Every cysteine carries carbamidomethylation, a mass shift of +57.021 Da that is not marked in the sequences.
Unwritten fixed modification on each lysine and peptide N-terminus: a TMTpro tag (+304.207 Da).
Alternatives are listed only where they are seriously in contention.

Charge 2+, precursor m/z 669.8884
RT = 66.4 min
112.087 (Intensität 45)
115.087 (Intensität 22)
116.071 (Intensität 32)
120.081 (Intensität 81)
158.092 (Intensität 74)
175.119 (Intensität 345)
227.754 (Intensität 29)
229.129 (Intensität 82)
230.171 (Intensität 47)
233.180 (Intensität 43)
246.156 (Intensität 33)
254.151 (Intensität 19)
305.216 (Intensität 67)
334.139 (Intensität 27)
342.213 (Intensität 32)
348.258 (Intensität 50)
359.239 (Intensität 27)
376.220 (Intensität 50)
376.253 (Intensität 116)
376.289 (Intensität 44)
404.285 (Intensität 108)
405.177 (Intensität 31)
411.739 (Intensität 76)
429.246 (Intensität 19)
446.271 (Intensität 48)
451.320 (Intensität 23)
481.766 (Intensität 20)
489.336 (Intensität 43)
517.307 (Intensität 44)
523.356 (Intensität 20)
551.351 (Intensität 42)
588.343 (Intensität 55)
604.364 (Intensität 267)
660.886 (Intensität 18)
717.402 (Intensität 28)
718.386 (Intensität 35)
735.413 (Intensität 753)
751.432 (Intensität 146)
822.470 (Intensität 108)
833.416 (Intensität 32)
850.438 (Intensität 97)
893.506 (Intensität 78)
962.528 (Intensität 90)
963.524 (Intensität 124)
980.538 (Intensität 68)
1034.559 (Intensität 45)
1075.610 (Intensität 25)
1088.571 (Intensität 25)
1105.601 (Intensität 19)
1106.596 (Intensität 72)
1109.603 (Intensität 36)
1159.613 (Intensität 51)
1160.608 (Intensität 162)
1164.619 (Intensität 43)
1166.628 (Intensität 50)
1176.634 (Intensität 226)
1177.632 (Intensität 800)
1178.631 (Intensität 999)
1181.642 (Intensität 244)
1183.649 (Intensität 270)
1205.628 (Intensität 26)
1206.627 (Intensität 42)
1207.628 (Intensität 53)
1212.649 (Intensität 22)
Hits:
#1 AIDFAASLAR, almost certain
Elemental formula: C54[13C]7H100N14[15N]2O17
Backbone bonds with an ion: 9 of 9
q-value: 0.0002
Source protein: AN1-type zinc finger protein 1 (ZFAND1, Q8TCF1)
Location: 192-201
Observed mass: 1337.762 Da
Peak labels:
ion	m/z
immonium R-NH3	112.09
immonium F	120.08
y1-NH3	158.09
y1	175.12
y2-NH3	229.13
y2	246.16
intact tag	305.22
DFA internal	334.14
y3-NH3	342.21
a1	348.26
y3	359.24
b1	376.25
DFAA internal	405.18
y4-NH3	429.25
y4	446.27
b2	489.34
y5	517.31
y6	588.34
b3	604.36
prec-H2O(2+)	660.89
y7-H2O	717.40
y7-NH3	718.39
y7	735.41
b4	751.43
b5	822.47
y8-NH3	833.42
y8	850.44
b6	893.51
b7-H2O	962.53
y9	963.52
b7	980.54
b8-H2O	1075.61

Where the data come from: The sample material stems from Homo sapiens. Sample conditions: material: cells. Protein digestion was performed with trypsin. Fragmented by HCD.